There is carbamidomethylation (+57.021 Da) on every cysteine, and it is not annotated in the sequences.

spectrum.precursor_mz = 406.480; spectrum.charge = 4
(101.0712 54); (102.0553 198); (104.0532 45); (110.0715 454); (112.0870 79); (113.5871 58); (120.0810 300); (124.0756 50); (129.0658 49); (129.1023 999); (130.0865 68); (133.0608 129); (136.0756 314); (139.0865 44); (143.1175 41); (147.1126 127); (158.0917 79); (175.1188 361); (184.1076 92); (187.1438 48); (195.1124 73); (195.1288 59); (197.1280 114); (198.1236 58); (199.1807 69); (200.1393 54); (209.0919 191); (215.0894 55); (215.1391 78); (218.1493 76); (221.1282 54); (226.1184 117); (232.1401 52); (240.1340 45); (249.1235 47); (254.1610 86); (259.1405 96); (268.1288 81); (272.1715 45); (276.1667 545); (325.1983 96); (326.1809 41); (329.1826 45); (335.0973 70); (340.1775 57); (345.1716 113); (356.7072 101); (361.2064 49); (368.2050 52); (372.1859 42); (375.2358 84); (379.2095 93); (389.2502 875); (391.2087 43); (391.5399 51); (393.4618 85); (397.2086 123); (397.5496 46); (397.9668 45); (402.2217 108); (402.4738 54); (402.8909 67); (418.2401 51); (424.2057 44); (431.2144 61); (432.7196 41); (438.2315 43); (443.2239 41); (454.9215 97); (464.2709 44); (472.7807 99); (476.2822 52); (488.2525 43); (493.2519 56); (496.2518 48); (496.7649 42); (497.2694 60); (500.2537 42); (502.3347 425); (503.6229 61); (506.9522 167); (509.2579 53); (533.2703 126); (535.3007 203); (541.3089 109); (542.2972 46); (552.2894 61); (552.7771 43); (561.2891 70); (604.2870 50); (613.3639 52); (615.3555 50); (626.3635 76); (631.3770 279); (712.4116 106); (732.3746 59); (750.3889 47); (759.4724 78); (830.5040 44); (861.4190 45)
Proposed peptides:
1. NKEGLHNAKEILTR | firm, 99%
Explained intensity: 47% | Protein: Hexokinase-1 (HK1, P19367) | Protein positions: 345-358 | Organism: Homo sapiens | Neutral mass: 1621.891 Da
Ion assignments: 102.0553 = Imm-E, 110.0715 = Imm-H, 112.0870 = Imm-R-NH3, 158.0917 = y1-NH3, 175.1188 = y1, 187.1438 = int LT-CO, 195.1288 = y3++, 197.1280 = int LT-H2O, 200.1393 = int AK, 215.1391 = int LT, 226.1184 = b2-NH3, 259.1405 = y2-NH3, 276.1667 = y2, 329.1826 = int AKE, 340.1775 = b6++, 361.2064 = y9+++, 372.1859 = b3, 389.2502 = y3, 402.2217 = prec-NH3++++, 402.4738 = prec-NH3++++ isotope, 424.2057 = b8-NH3++, 432.7196 = b8++, 443.2239 = int NAKE, 464.2709 = y8-NH3++, 472.7807 = y8++, 488.2525 = b9-NH3++, 496.7649 = b9++, 502.3347 = y4, 503.6229 = y13+++, 541.3089 = y9++, 542.2972 = b5, 552.7771 = b10-NH3++, 561.2891 = b10++, 613.3639 = y5-H2O, 626.3635 = y11++, 631.3770 = y5, 759.4724 = y6, 830.5040 = y7

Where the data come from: Material from Homo sapiens was analysed. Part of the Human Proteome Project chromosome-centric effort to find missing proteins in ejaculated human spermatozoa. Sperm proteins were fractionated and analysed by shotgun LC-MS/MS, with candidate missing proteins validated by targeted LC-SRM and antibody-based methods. Experimental condition: material: ejaculated spermatozoa. Protease for the digest: trypsin. Fragmented by HCD.